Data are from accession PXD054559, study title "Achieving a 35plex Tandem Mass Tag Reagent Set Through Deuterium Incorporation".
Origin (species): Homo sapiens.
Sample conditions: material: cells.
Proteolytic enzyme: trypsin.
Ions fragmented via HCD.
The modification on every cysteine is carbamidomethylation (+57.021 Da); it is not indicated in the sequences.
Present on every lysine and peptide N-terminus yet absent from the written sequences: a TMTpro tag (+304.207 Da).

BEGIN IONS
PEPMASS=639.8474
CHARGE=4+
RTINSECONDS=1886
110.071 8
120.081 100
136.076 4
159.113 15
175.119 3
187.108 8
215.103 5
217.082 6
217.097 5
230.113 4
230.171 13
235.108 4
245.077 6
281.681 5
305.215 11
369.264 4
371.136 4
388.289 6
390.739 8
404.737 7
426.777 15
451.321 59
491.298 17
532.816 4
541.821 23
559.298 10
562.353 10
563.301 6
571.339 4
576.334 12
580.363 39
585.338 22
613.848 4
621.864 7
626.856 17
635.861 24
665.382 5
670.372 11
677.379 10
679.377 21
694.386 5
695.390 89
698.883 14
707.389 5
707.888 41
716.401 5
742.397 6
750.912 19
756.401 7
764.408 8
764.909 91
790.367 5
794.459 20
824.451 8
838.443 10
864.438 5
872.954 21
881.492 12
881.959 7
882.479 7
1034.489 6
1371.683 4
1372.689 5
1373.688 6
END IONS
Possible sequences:
- KDETSTSGNFSVDEK | 0.99
Modified residues: only the fixed ones | Calculated monoisotopic mass: 2555.3537 Da | Error: +2.7 ppm | Matched intensity: 80% | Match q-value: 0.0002 | Protein: Intron Large complex component GCFC2 (GCFC2, P16383) | Residues: 383-397 | Neutral mass: 2555.360 Da
Interpreted peaks: 120.081 is immonium F; 159.113 is int SV-CO; 187.108 is int SV; 215.103 is int VD; 217.082 is int DE-CO; 217.097 is int FS-H2O; 235.108 is int FS; 245.077 is int DE; 281.681 is y_2-H2O++; 305.215 is whole tag; 369.264 is b_1++; 426.777 is b_2++; 451.321 is y_1+; 491.298 is b_3++; 532.816 is b_4-H2O++; 541.821 is b_4++; 562.353 is y_2-H2O+; 576.334 is b_5-H2O++; 580.363 is y_2+; 585.338 is b_5++; 626.856 is b_6-H2O++; 635.861 is b_6++; 670.372 is b_7-H2O++; 677.379 is y_3-H2O+; 679.377 is b_7++; 695.390 is y_3+; 698.883 is b_8-H2O++; 707.888 is b_8++; 756.401 is b_9-NH3++; 764.909 is b_9++; 794.459 is y_4+; 838.443 is b_10++; 872.954 is b_11-H2O++; 881.492 is y_5+; 881.959 is b_11++